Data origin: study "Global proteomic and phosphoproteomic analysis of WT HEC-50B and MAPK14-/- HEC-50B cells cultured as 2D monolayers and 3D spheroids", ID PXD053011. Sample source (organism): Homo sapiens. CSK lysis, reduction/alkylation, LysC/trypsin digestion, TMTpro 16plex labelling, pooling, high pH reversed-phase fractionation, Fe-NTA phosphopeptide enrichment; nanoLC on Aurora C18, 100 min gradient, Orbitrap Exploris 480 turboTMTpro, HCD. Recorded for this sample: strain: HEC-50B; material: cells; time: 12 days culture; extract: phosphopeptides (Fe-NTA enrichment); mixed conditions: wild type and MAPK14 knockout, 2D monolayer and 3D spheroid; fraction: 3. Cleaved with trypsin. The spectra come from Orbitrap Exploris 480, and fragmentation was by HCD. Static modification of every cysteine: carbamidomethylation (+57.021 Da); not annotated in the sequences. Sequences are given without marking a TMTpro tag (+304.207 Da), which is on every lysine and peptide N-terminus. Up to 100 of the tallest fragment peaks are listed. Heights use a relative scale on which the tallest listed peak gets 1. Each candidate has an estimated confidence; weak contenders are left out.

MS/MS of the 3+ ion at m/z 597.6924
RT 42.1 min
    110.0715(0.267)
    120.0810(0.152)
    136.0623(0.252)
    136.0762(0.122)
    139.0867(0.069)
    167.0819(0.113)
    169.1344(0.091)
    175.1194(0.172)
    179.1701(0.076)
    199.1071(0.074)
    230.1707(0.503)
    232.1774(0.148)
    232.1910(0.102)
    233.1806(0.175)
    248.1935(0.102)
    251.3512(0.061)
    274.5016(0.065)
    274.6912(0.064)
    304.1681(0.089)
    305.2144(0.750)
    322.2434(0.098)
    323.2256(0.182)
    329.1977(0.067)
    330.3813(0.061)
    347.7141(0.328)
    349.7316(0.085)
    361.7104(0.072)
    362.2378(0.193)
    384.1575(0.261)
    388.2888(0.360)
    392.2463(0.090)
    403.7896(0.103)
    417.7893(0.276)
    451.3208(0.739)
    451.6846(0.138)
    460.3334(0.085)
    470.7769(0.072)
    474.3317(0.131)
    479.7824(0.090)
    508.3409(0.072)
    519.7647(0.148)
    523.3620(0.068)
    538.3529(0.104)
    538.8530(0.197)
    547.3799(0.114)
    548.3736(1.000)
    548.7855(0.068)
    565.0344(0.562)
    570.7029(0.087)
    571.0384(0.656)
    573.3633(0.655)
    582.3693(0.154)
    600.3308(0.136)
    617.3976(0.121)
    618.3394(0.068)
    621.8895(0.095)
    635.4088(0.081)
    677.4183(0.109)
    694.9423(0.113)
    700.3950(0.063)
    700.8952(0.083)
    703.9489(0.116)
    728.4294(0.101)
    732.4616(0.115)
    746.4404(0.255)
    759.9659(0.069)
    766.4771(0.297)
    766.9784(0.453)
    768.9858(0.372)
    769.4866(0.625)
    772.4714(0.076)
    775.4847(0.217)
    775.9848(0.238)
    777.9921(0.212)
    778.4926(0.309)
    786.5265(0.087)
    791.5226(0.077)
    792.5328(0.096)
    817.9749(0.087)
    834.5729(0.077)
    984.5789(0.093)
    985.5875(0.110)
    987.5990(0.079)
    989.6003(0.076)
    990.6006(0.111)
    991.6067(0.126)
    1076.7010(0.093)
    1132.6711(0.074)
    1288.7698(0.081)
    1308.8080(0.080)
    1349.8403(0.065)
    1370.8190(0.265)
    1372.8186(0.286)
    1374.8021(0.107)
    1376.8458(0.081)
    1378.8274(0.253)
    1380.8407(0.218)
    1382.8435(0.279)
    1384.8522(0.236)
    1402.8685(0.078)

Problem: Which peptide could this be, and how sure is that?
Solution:
#1 PKIES[Phospho]PK 0.98

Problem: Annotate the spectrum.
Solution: 451.32 is y1 | 548.37 is y2 | 274.69 is y2++ | 834.57 is b2 | 417.79 is b2++ | 474.33 is b3++ | 1076.70 is b4 | 538.85 is b4++ | 617.40 is y3-H3PO4 | 746.44 is y4-H3PO4 | 573.36 is b5-H3PO4++ | 621.89 is b6-H3PO4++ | 565.03 is parent-H3PO4+++ | 305.21 is cleaved tag